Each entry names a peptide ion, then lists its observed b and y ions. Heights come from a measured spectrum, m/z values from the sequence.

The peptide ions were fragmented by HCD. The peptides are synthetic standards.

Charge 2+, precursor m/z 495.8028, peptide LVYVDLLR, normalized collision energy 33
175.119 16 "y1"
213.160 17 "b2"
288.203 3 "y2"
376.223 1 "b3"
401.287 20 "y3"
516.314 23 "y4"
615.382 24 "y5"
778.446 100 "y6"
877.514 11 "y7"

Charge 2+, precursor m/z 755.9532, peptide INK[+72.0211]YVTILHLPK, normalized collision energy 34
147.113 15 "y1"
228.134 24 "b2"
244.166 65 "y2"
357.250 22 "y3"
428.250 100 "b3"
494.309 22 "y4"
591.314 9 "b4"
607.393 19 "y5"
642.390 16 "y10^2+"
690.382 4 "b5"
699.411 11 "y11^2+"
720.477 10 "y6"
791.430 4 "b6"
821.524 55 "y7"
904.514 4 "b7"
920.593 55 "y8"
1017.598 3 "b8"
1083.656 57 "y9"
1154.657 11 "b9"
1267.741 4 "b10"
1283.772 14 "y10"
1397.815 5 "y11"

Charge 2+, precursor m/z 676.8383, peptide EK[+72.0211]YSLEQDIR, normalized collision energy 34
175.119 25 "y1"
288.203 56 "y2"
330.166 31 "b2"
403.230 8 "y3"
493.229 7 "b3"
531.289 16 "y4"
660.331 39 "y5"
773.415 28 "y6"
822.388 7 "b6"
860.447 78 "y7"
1023.511 100 "y8"

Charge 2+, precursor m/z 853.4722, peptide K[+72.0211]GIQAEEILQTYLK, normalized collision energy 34
147.113 50 "y1"
258.145 89 "b2"
260.197 14 "y2"
371.229 100 "b3"
423.260 13 "y3"
499.287 13 "b4"
524.308 27 "y4"
570.325 5 "b5"
652.366 17 "y5"
765.451 28 "y6"
828.410 7 "b7"
878.535 9 "y7"
941.494 7 "b8"
1007.577 21 "y8"
1136.620 27 "y9"
1207.657 43 "y10"
1335.715 15 "y11"
1505.821 10 "y13"

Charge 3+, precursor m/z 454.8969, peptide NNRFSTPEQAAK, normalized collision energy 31
147.113 49 "y1"
193.101 7 "b3^2+"
218.150 9 "y2"
229.093 6 "b2"
266.635 3 "b4^2+"
273.648 2 "y5^2+"
289.187 12 "y3"
310.151 7 "b5^2+"
322.174 94 "y6^2+"
372.698 6 "y7^2+"
385.194 22 "b3"
417.246 26 "y4"
473.723 1 "b8^2+"
532.263 12 "b4"
546.288 26 "y5"
567.799 1 "y10^2+"
573.270 8 "b10^2+"
608.789 6 "b11^2+"
619.295 23 "b5"
624.820 12 "y11^2+"
643.341 100 "y6"
720.342 79 "b6"
744.389 7 "y7"

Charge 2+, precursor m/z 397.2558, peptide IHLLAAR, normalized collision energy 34
175.119 24 "y1"
246.156 3 "y2"
251.150 60 "b2"
317.193 12 "y3"
340.714 34 "y6^2+"
364.234 10 "b3"
430.277 62 "y4"
543.361 100 "y5"
680.420 8 "y6"

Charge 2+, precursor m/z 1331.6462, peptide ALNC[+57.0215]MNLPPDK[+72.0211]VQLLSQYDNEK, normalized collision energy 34
147.113 30 "y1"
185.128 27 "b2"
299.171 53 "b3"
390.198 51 "y3"
505.225 48 "y4"
668.289 49 "y5"
883.379 100 "y7"
923.465 47 "y15^2+"
996.463 48 "y8"
1109.547 52 "y9"
1237.606 38 "y10"
1845.923 64 "y15"

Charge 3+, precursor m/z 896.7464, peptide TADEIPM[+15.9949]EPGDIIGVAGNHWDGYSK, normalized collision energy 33
147.113 13 "y1"
173.092 24 "b2"
234.145 12 "y2"
288.119 73 "b3"
397.208 4 "y3"
417.162 100 "b4"
454.230 25 "y4"
530.246 12 "b5"
532.233 5 "y9^2+"
567.752 4 "y10^2+"
569.257 18 "y5"
645.797 5 "y12^2+"
702.339 5 "y13^2+"
755.336 18 "y6"
758.881 4 "y14^2+"
844.905 3 "y16^2+"
892.395 14 "y7"
893.431 33 "y17^2+"
957.953 5 "y18^2+"
1006.438 5 "y8"
1057.451 4 "b10"
1063.459 28 "y9"
1079.997 41 "y20^2+"
1134.496 39 "y10"
1233.565 11 "y11"
1290.586 58 "y12"
1403.670 30 "y13"
1516.754 17 "y14"
1785.855 24 "y17"

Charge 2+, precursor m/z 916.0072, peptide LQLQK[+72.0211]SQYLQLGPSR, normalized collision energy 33
175.119 25 "y1"
242.150 75 "b2"
355.234 17 "b3"
359.204 16 "y3"
416.225 52 "y4"
483.293 6 "b4"
529.309 28 "y5"
657.368 34 "y6"
683.409 7 "b5"
738.894 3 "y12^2+"
770.441 30 "b6"
770.452 30 "y7"
933.515 36 "y8"
1061.563 32 "b8"
1061.574 32 "y9"
1148.606 100 "y10"
1348.722 64 "y11"
1476.781 31 "y12"
1589.865 39 "y13"

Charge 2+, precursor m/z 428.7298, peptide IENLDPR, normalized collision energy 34
175.119 26 "y1"
243.134 8 "b2"
272.172 100 "y2"
357.177 3 "b3"
387.199 1 "y3"
470.261 1 "b4"
500.283 1 "y4"
585.288 1 "b5"
614.326 6 "y5"
743.368 8 "y6"